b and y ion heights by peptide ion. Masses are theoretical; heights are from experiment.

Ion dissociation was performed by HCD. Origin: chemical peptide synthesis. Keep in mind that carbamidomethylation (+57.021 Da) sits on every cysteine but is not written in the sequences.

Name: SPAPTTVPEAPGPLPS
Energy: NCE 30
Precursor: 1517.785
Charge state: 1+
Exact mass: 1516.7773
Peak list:
203.103:8% [y2]
256.129:3% [b3]
353.182:3% [b4]
413.239:5% [y4]
454.230:3% [b5]
470.261:3% [y5]
555.277:4% [b6]
567.314:100% [y6]
638.351:24% [y7]
654.346:23% [b7]
767.393:1% [y8]
864.446:53% [y9]
880.441:4% [b9]
951.478:16% [b10]
963.515:3% [y10]
1048.531:1% [b11]
1105.552:1% [b12]
1262.663:3% [y13]
1315.689:3% [b14]

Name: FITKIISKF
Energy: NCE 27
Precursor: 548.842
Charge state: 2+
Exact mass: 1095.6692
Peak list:
166.086:27% [y1]
261.160:44% [b2]
294.181:19% [y2]
362.207:8% [b3]
381.213:17% [y3]
418.766:34% [y7++]
466.302:17% [b8++]
475.308:31% [y8++]
494.297:9% [y4]
603.386:15% [b5]
607.381:18% [y5]
716.471:21% [b6]
735.476:14% [y6]
803.503:18% [b7]
836.524:100% [y7]
931.598:5% [b8]
949.608:7% [y8]

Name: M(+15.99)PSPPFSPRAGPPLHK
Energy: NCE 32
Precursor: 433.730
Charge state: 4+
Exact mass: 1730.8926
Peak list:
147.113:31% [y1]
245.095:64% [b2]
284.172:54% [y2]
296.184:2% [y5++]
332.127:27% [b3]
353.873:9% [y10+++]
397.256:15% [y3]
429.180:47% [b4]
435.247:21% [y12+++]
467.598:21% [y13+++]
486.791:56% [y9++]
494.309:42% [y4]
526.233:18% [b5]
530.307:100% [y10++]
571.277:37% [b11++]
603.841:48% [y11++]
652.367:37% [y12++]
673.301:9% [b6]
700.893:10% [y13++]
719.420:4% [y7]

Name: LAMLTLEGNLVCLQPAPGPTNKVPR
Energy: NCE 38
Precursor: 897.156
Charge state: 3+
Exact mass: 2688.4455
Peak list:
175.119:13% [y1]
185.128:40% [b2]
272.172:26% [y2]
316.169:18% [b3]
371.240:6% [y3]
406.243:5% [y7++]
429.253:2% [b4]
434.754:5% [y8++]
483.280:21% [y9++]
499.335:4% [y4]
518.799:1% [y10++]
530.301:4% [b5]
567.325:1% [y11++]
613.378:5% [y5]
643.385:2% [b6]
714.426:3% [y6]
811.478:9% [y7]
817.446:2% [y15++]
868.500:7% [y8]
943.492:2% [b9]
965.553:61% [y9]
1036.590:8% [y10]
1056.576:3% [b10]
1133.643:100% [y11]
1261.701:11% [y12]
1374.785:7% [y13]
1534.816:13% [y14]
1633.884:4% [y15]

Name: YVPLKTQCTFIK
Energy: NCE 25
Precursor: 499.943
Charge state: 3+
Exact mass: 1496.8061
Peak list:
147.113:2% [y1]
263.139:11% [b2]
513.276:6% [y8++]
569.818:3% [y9++]
618.344:100% [y10++]
667.879:1% [y11++]
796.402:1% [y6]
897.450:5% [y7]
1025.545:3% [y8]

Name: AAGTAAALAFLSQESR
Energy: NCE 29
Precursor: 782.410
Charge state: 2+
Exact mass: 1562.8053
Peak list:
143.081:8% [b2]
175.119:28% [y1]
200.103:7% [b3]
301.151:19% [b4]
372.188:19% [b5]
443.225:24% [b6]
514.262:27% [b7]
519.252:18% [y4]
606.284:39% [y5]
627.346:20% [b8]
698.383:14% [b9]
719.368:32% [y6]
866.437:89% [y7]
937.474:100% [y8]
1050.558:75% [y9]
1121.595:65% [y10]
1192.632:53% [y11]
1263.669:22% [y12]

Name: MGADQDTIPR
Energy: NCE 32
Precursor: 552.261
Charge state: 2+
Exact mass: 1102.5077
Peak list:
175.119:8% [y1]
189.069:53% [b2]
260.106:25% [b3]
272.172:83% [y2]
365.198:4% [y6++]
375.133:18% [b4]
385.256:15% [y3]
422.712:3% [y7++]
486.303:47% [y4]
503.192:3% [b5]
601.330:57% [y5]
618.219:3% [b6]
729.389:52% [y6]
844.416:57% [y7]
915.453:31% [y8]
972.474:100% [y9]

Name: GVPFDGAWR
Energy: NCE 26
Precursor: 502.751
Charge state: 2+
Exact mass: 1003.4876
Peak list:
157.097:2% [b2]
245.132:4% [y4++]
424.706:100% [y7++]
489.257:4% [y4]
604.284:12% [y5]
751.352:8% [y6]
848.405:12% [y7]

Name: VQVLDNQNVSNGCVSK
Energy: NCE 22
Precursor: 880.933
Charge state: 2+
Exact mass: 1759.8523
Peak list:
147.113:11% [y1]
228.134:78% [b2]
234.145:40% [y2]
327.203:82% [b3]
333.213:15% [y3]
440.287:31% [b4]
493.244:13% [y4]
550.265:28% [y5]
555.314:29% [b5]
664.308:21% [y6]
669.357:12% [b6]
717.836:11% [y13++]
751.340:100% [y7]
767.370:72% [y14++]
797.415:22% [b7]
831.399:9% [y15++]
850.409:25% [y8]
911.458:14% [b8]
964.452:46% [y9]
1010.527:55% [b9]
1092.510:18% [y10]
1097.559:12% [b10]
1206.553:36% [y11]
1211.601:7% [b11]
1268.623:3% [b12]
1321.580:45% [y12]
1434.664:36% [y13]
1527.722:7% [b14]
1533.733:19% [y14]

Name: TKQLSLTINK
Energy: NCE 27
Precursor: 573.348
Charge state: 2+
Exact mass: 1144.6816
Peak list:
147.113:12% [y1]
230.150:97% [b2]
261.156:27% [y2]
358.208:40% [b3]
374.240:10% [y3]
458.777:3% [y8++]
471.293:18% [b4]
475.287:19% [y4]
522.824:28% [y9++]
558.325:6% [b5]
588.372:12% [y5]
671.409:8% [b6]
675.404:44% [y6]
772.456:5% [b7]
788.488:53% [y7]
885.540:7% [b8]
916.546:100% [y8]
999.583:5% [b9]

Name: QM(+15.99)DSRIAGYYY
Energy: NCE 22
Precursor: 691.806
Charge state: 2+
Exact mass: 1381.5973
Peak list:
182.081:37% [y1]
276.101:6% [b2]
345.145:100% [y2]
391.128:2% [b3]
409.695:2% [b7++]
438.206:5% [b8++]
496.745:2% [y8++]
508.208:4% [y3]
519.737:40% [b9++]
565.229:5% [y4]
601.269:45% [b10++]
634.261:2% [b5]
636.266:5% [y5]
747.345:6% [b6]
749.350:2% [y6]
818.383:15% [b7]
875.404:12% [b8]
992.484:6% [y8]
1038.467:57% [b9]
1107.510:16% [y9]
1201.531:10% [b10]
1254.546:3% [y10]

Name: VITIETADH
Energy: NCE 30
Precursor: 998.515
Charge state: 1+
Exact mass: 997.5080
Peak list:
156.077:62% [y1]
213.160:24% [b2]
271.104:57% [y2]
314.207:77% [b3]
342.141:48% [y3]
443.188:100% [y4]
556.334:16% [b5]
572.231:55% [y5]
685.315:22% [y6]
786.363:35% [y7]
843.446:13% [b8]

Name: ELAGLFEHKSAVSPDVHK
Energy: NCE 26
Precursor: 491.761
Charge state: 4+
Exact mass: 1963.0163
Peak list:
147.113:6% [y1]
192.124:8% [y3++]
243.134:7% [b2]
284.172:7% [y2]
298.164:26% [y5++]
341.680:15% [y6++]
383.240:14% [y3]
391.214:3% [y7++]
402.219:4% [y11+++]
426.732:3% [y8++]
445.233:3% [y12+++]
470.248:3% [y9++]
494.256:51% [y13+++]
498.267:11% [y4]
531.951:21% [y14+++]
534.296:5% [y10++]
550.958:78% [y15+++]
574.637:100% [y16+++]
595.320:41% [y5]
602.825:11% [y11++]
606.644:2% [b17+++]
612.332:2% [y17+++]
667.347:11% [y12++]
682.352:26% [y6]
685.359:2% [b13++]
740.881:24% [y13++]
781.420:6% [y7]
797.423:4% [y14++]
825.934:4% [y15++]
852.457:2% [y8]
939.489:4% [y9]